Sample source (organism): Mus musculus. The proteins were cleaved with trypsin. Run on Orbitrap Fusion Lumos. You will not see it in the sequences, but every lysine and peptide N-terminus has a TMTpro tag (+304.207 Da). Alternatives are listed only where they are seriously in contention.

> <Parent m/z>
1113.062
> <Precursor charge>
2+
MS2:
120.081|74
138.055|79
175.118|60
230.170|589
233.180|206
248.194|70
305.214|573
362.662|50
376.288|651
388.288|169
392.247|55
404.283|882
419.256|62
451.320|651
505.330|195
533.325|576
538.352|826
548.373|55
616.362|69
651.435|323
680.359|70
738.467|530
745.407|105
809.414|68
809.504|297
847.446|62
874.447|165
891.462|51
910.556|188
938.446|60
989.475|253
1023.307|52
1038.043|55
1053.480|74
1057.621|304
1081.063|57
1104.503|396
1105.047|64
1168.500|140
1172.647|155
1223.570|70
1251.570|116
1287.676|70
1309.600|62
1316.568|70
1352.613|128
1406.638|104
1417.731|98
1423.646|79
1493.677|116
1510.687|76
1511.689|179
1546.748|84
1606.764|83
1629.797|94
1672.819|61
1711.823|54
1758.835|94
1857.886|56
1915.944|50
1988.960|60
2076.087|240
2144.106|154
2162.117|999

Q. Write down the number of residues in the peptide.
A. It contains 14 residues.

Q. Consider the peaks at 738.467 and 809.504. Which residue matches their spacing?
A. The spacing comes out at 71.037. That corresponds to alanine (A), residue mass 71.037.

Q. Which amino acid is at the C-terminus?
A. That is lysine (K).

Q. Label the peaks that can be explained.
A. 404.283 (b1), 538.352 (y2), 376.288 (a1), 451.320 (y1), 533.325 (b2), 305.214 (whole tag), 738.467 (y4), 1104.503 (b7-CH4SO), 651.435 (y3), 1057.621 (y7), 809.504 (y5), 989.475 (b6-CH4SO), 505.330 (a2), 910.556 (y6), 874.447 (b5-CH4SO), 1172.647 (y8), 1168.500 (b7), 1352.613 (b9-CH4SO), 1251.570 (b8-CH4SO), 745.407 (b4-CH4SO), 1423.646 (b10-CH4SO), 1510.687 (b11-CH4SO), 120.081 (imm(F)), 1053.480 (b6), 680.359 (b3), 1287.676 (y9), 616.362 (b3-CH4SO), 938.446 (b5), 1081.063 (prec-CH4SO(2+))

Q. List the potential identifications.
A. VEM(ox)EEDDFTASLSK, almost certain

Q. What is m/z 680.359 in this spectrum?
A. m/z 680.359 corresponds to b3, i.e. the first 3 residues (VEM), charge 1+.

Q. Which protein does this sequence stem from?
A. Voltage-dependent calcium channel subunit alpha-2/delta-1 (Cacna2d1, O08532), residues 958 to 971.